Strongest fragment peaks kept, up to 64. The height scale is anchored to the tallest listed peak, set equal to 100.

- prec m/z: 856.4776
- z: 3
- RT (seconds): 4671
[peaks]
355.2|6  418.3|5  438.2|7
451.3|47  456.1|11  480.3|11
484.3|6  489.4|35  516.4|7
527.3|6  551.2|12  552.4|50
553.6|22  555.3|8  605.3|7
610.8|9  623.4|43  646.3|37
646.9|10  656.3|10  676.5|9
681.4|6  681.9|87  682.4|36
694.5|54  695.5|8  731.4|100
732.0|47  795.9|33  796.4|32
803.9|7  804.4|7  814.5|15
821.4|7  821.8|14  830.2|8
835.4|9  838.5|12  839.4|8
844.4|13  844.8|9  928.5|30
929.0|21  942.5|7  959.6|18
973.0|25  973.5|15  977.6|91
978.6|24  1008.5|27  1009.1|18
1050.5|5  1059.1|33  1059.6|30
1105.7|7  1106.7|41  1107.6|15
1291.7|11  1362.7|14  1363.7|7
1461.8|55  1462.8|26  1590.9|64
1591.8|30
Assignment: (tmtpro)-IEGPIQYDAAVEPSVAATK(tmtpro)
Confidence: almost certain
Backbone bonds with an ion: 13 of 18
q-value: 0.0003
Annotation: 418.3 = b1, 451.3 = y1, 489.4 = y7 2+, 552.4 = y2, 623.4 = y3, 646.3 = b9 2+, 676.5 = y4-H2O, 681.9 = b10 2+, 694.5 = y4, 695.5 = y4 M+1, 731.4 = b11 2+, 795.9 = b12 2+, 804.4 = y13-H2O 2+, 814.5 = b5, 835.4 = b13-H2O 2+, 844.4 = b13 2+, 928.5 = b15-H2O 2+, 942.5 = b6, 959.6 = y7-H2O, 973.0 = b16 2+, 977.6 = y7, 978.6 = y7 M+1, 1008.5 = b17 2+, 1059.1 = b18 2+, 1105.7 = b7, 1106.7 = y8, 1107.6 = y8 M+1, 1291.7 = b9, 1362.7 = b10, 1363.7 = b10 M+1, 1461.8 = b11, 1590.9 = b12, 1591.8 = b12 M+1

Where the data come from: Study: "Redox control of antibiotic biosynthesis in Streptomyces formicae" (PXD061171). Sample origin: Streptomyces formicae. Experimental condition: material: whole-cell biomass; medium: SFM agar; time: 5 days growth. Digestion of the proteins employed trypsin. The mass spectrometer used was Orbitrap Eclipse, with CID as the fragmentation method. Fragment m/z values are accurate only to about 0.5.